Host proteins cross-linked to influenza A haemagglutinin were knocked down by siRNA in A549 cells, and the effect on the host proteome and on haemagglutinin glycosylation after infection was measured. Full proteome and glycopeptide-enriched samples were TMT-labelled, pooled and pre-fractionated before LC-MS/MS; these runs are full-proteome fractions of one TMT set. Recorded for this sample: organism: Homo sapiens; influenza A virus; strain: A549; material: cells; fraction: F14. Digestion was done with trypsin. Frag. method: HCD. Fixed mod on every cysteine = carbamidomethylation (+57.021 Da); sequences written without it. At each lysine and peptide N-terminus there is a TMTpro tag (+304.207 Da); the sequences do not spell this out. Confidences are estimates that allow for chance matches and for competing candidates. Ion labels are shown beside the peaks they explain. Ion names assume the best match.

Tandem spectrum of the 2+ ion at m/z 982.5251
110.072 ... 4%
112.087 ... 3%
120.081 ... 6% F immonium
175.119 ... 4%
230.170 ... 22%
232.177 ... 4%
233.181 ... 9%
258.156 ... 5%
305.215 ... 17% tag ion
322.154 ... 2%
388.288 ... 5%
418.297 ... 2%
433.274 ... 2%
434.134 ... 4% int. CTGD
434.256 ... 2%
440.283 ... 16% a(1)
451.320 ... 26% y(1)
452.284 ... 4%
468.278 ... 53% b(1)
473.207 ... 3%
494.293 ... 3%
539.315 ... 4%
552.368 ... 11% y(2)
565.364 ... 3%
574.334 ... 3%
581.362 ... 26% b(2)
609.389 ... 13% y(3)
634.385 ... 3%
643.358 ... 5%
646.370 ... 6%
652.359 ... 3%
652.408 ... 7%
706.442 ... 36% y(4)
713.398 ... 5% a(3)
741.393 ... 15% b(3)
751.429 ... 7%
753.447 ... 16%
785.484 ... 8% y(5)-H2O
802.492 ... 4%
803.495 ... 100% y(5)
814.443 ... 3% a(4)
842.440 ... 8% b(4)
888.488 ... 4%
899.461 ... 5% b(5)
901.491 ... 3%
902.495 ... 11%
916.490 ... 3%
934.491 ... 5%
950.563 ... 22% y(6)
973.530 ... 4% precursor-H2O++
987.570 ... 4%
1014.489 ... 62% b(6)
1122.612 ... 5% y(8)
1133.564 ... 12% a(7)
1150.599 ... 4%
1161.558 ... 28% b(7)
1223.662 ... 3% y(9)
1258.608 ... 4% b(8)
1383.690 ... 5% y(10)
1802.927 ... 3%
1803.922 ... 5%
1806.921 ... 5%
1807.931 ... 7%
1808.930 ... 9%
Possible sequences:
- YICTGDFPPGTK: 99%
Elemental formula: C77[13C]14H140N16[15N]4O25S
Monoisotopic mass: 1963.0370 Da
Precursor mass error: -0.7 ppm
Matched intensity: 71%
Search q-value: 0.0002
Protein: DNA repair protein RAD50 (RAD50, Q92878)
Species: Homo sapiens
Order not fixed by the main ion series: none